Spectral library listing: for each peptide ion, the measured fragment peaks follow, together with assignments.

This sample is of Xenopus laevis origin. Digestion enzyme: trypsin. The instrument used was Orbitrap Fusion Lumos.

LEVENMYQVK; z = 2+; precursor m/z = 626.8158
'101.071' '4' imm(Q)
'102.055' '6' imm(E)
'103.335' '4'
'106.524' '5'
'129.102' '13' y1-H2O
'130.087' '6' y1-NH3
'136.075' '6' imm(Y)
'147.113' '16' y1
'148.541' '10'
'170.093' '6'
'175.118' '9'
'178.318' '12'
'201.122' '16' int(EV-CO)
'210.025' '7'
'215.139' '91' a2
'229.118' '16' int(EV)
'243.134' '100' b2
'246.180' '12' y2
'265.960' '35'
'300.077' '8'
'331.947' '7'
'338.180' '9'
'339.940' '10'
'374.242' '10' y3
'402.903' '8'
'537.303' '21' y4
'585.227' '9'
'595.802' '8'
'609.951' '11'
'668.351' '8' y5
'738.563' '8'
'782.387' '29' y6
'911.427' '46' y7
'1010.496' '69' y8
Chance of being right: 99%

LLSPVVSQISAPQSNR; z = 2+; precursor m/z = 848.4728
'102.697' '2'
'133.871' '2'
'139.254' '2'
'144.103' '2'
'167.839' '2'
'169.133' '23' int(PV-CO)
'175.118' '8' y1
'178.318' '17'
'185.091' '6' int(SP)
'197.128' '34' int(PV)
'199.180' '20' a2
'201.122' '4' int(LS)
'221.125' '3'
'227.175' '18' b2
'266.150' '5' int(SPV-H2O)
'268.202' '4'
'284.160' '25' int(SPV)
'296.197' '25' b3-H2O
'314.207' '12' b3
'355.236' '5'
'358.053' '3'
'365.221' '4'
'376.194' '5' y3
'383.228' '18' int(SPVV)
'397.244' '5' int(LSPV)
'400.253' '3'
'423.695' '3'
'445.765' '3'
'452.245' '3'
'470.261' '3'
'478.299' '4'
'496.313' '10'
'510.332' '6' b5
'511.285' '10' int(PVVSQ)
'520.261' '3'
'551.914' '3'
'554.321' '3'
'580.315' '5'
'584.281' '5' y5-NH3
'591.385' '4' b6-H2O
'598.315' '4'
'601.305' '56' y5
'609.396' '5' b6
'624.376' '4'
'640.015' '3'
'672.342' '27' y6
'683.364' '4' y13-NH3 2+
'691.873' '19' y13 2+
'711.409' '6'
'735.388' '6' y14 2+
'759.373' '76' y7
'764.427' '3'
'806.478' '5' b8-H2O
'824.490' '5' b8
'872.457' '41' y8
'983.498' '4' y9-NH3
'1000.516' '25' y9
'1070.521' '6' y10-NH3
'1087.547' '100' y10
'1186.613' '45' y11
'1285.675' '7' y12
'1382.731' '19' y13
'1469.761' '10' y14
'1470.756' '11' y14 M+1
Chance of being right: 99%

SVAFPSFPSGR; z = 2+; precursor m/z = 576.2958
'120.080' '12' imm(F)
'129.111' '2'
'136.075' '4'
'159.113' '26' a2
'167.056' '5'
'167.079' '3'
'175.117' '3' y1
'178.319' '12'
'185.093' '3' int(PS)
'187.107' '50' b2
'191.118' '8'
'210.025' '20'
'212.022' '12'
'213.124' '3'
'228.133' '3'
'239.095' '17'
'258.145' '62' b3
'285.009' '7'
'299.061' '11'
'355.070' '50'
'373.079' '5'
'374.193' '15' y7 2+
'377.219' '6'
'415.037' '5'
'416.226' '13' y4
'418.996' '6'
'447.726' '4' y8 2+
'563.296' '5' y5
'650.325' '8' y6
'747.378' '100' y7
'894.445' '9' y8
'965.487' '23' y9
Chance of being right: 99%

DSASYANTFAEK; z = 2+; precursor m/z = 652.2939
'129.102' '35' y1-H2O
'130.049' '7'
'130.086' '12' y1-NH3
'133.043' '8'
'136.076' '44' imm(Y)
'142.881' '8'
'147.113' '18' y1
'159.077' '12' int(SA)
'175.071' '44' a2
'175.087' '9'
'185.055' '82' b2-H2O
'203.066' '42' b2
'215.139' '17'
'223.106' '17'
'228.096' '20'
'239.094' '13'
'243.133' '26'
'253.093' '33'
'256.092' '87' b3-H2O
'274.103' '29' b3
'276.155' '14' y2
'310.175' '22'
'343.124' '50' b4-H2O
'347.192' '24' y3
'355.071' '30'
'359.027' '35'
'361.138' '15' b4
'429.088' '14'
'494.263' '24' y4
'633.809' '12'
'642.824' '13'
'709.351' '44' y6
'763.351' '12'
'780.387' '100' y7
'820.359' '29'
'860.448' '14'
'922.505' '11'
'943.451' '67' y8
'949.403' '21'
'973.523' '14'
'994.031' '11'
'1030.480' '67' y9
'1062.477' '11'
'1101.530' '19' y10
'1249.075' '12'
Chance of being right: 99%

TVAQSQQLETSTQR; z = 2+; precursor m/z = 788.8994
'101.071' '13' imm(Q)
'101.974' '3'
'102.643' '2'
'129.066' '2'
'129.102' '3'
'131.408' '2'
'172.109' '3' int(AQ-CO)
'173.113' '6'
'173.128' '94' a2
'175.118' '15' y1
'177.433' '4'
'178.294' '17'
'183.076' '12'
'200.102' '44' int(AQ)
'201.123' '79' b2
'216.098' '12' int(QS)
'254.149' '5' b3-H2O
'269.124' '5' int(AQS-H2O)
'272.160' '24' b3
'287.135' '7' int(AQS)
'289.187' '11'
'303.178' '10' y2
'327.126' '5'
'344.157' '11' int(QSQ)
'397.181' '5'
'400.217' '12' b4
'404.225' '17' y3
'455.187' '6'
'469.242' '5' b5-H2O
'487.250' '5' b5
'491.257' '31' y4
'500.558' '4'
'536.774' '7' y9-H2O 2+
'543.254' '6'
'579.826' '5'
'592.305' '51' y5
'644.317' '15' y11-H2O 2+
'653.317' '6' y11 2+
'688.842' '7' y12 2+
'703.341' '6' y6-H2O
'721.347' '70' y6
'779.893' '6' precursor-H2O 2+
'824.891' '4'
'834.429' '58' y7
'944.488' '8' y8-H2O
'945.462' '12' y8-NH3
'962.487' '59' y8
'1073.520' '11' y9-NH3
'1090.547' '48' y9
'1159.555' '5'
'1160.554' '15' y10-NH3
'1177.579' '100' y10
'1288.629' '6'
'1305.640' '17' y11
'1306.627' '10'
'1359.658' '8' y12-NH3
'1376.669' '41' y12
Chance of being right: 99%